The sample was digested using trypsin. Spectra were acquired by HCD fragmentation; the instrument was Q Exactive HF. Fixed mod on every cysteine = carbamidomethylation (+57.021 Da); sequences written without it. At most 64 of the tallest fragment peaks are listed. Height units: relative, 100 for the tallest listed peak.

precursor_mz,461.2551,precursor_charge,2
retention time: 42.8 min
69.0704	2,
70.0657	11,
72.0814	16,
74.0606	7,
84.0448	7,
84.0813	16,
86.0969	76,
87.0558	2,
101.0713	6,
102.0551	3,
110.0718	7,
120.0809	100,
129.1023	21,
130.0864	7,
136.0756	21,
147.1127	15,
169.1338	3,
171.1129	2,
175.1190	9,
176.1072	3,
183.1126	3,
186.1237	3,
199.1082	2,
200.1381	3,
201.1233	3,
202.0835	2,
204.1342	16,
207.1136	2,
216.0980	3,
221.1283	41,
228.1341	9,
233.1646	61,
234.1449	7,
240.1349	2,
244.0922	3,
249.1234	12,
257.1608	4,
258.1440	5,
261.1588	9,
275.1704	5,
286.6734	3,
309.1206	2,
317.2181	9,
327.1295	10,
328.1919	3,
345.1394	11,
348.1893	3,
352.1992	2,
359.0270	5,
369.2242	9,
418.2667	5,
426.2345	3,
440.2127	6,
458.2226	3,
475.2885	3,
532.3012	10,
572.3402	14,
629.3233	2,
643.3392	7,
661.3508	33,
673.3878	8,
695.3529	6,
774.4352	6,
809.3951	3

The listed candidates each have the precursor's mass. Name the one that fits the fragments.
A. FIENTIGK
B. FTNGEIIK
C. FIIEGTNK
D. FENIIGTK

A, sequence FIENTIGK.

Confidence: almost certain, 99%
Labelled peaks:
- 147.1127: y1 +K
- 204.1342: y2 +G
- 317.2181: y3 +I
- 418.2667: y4 +T
- 661.3508: y6 +EN
- 774.4352: y7 +I
- 261.1588: b2 +FI
- 129.1023: y1-H2O
- 130.0864: y1-NH3
- 186.1237: y2-H2O
- 201.1233: y4-NH3++
- 258.1440: y5-NH3++
- 643.3392: y6-H2O
- 233.1646: a2
- 171.1129: int IG
- 216.0980: int NT
- 244.0922: int EN
- 327.1295: int ENT-H2O
- 345.1394: int ENT
- 458.2226: int IENT
- 74.0606: imm T
- 84.0448: imm E-H2O
- 84.0813: imm K-NH3
- 86.0969: imm L/I
- 87.0558: imm N
- 102.0551: imm E
- 120.0809: imm F